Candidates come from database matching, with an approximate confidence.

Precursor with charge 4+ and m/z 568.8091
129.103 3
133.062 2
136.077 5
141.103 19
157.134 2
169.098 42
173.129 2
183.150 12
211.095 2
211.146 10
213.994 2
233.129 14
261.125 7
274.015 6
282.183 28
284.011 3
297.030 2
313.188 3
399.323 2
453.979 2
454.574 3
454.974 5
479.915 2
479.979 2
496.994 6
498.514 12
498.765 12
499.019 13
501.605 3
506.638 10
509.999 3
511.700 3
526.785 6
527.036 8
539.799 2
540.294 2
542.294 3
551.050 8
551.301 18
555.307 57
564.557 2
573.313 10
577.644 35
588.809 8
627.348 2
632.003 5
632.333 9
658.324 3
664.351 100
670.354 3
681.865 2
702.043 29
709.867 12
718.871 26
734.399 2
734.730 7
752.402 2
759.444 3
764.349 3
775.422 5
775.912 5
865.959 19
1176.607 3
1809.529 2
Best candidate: APLPYPSKGPGNIPRGDPPWR (90%)
Modifications: none | Molecular formula: C105H158N30O27 | Mass error: +7.0 ppm | Intensity explained: 78% | Protein match: Break repair meiotic recombinase recruitment factor 1 (BRME1, Q0VDD7) | Measured neutral mass: 2271.207 Da
Annotation: y(18)+++ (664.351), y(4)+ (555.307), b(2)+ (169.098), y(16)+++ (577.644), y(19)+++ (702.043), b(3)+ (282.183), a(2)+ (141.103), y(16)++ (865.959), y(20)++++ 13C (551.301), PY-CO internal (233.129), y(18)++++ 13C2 (499.019), y(13)++ (709.867), y(18)++++ 13C (498.765), PL-CO internal (183.150), y(18)++++ (498.514), b(17)+++ (573.313), PL internal (211.146), y(17)+++ 13C (632.333), y(20)++++ (551.050), y(19)++++ 13C (527.036), PY internal (261.125), y(19)++++ (526.785), y(17)+++ (632.003), Imm-Y (136.077), b(5)+ (542.294), y(12)+++ (454.574), PSK internal (313.188), y(20)+++ (734.399), precursor-NH3++++ (564.557)

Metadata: The biological material was derived from Homo sapiens. Digestion protease: trypsin. Frag. method: HCD.